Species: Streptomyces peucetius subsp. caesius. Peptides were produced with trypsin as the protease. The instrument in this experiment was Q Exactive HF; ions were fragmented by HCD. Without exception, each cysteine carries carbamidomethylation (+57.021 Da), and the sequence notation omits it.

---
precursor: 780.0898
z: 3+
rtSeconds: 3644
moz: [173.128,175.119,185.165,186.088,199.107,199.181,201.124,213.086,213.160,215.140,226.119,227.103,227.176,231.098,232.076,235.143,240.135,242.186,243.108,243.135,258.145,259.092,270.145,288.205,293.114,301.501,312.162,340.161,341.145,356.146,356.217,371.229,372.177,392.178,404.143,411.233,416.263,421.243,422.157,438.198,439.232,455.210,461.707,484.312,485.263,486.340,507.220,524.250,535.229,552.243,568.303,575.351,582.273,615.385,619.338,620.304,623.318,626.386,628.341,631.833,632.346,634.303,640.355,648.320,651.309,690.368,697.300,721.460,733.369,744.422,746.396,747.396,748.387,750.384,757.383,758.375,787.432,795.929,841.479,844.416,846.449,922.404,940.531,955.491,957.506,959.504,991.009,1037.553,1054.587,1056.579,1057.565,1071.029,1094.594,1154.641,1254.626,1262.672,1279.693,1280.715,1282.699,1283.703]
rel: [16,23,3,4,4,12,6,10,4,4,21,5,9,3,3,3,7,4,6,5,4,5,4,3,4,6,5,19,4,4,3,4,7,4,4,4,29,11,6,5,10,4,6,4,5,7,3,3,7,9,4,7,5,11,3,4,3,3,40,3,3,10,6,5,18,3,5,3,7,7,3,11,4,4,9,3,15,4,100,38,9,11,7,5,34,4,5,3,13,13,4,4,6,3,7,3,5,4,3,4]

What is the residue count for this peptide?
23 amino acid residues.

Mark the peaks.
175.119 y1 +R, 288.205 y2 +L, 416.263 y4 +GA, 628.341 y6 +PD, 757.383 y7 +E, 844.416 y8 +S, 957.506 y9 +L, 258.145 b2 +EK, 371.229 b3 +L, 484.312 b4 +L, 626.386 b6 +AA, 1154.641 b12, 1282.699 b13 +Q, 240.135 b2-H2O, 721.460 b7-H2O, 186.088 internal AGG, 243.108 internal GGQ, 341.145 internal PDGA, 1283.703 b13 isotope

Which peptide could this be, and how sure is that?
EKLLAALTEAGGQVLSEPDGALR (very likely)
Another precursor seems to contribute: ILEEYVVPDPQNVPEEVLVR/3 at m/z 779.75, with 227.176 b2, 356.217 b3, 485.263 b4, 486.340 y4, 615.385 y5, 648.320 b5, 744.422 y6, 747.396 b6, 841.479 y7, 1054.587 y9, 1279.693 y11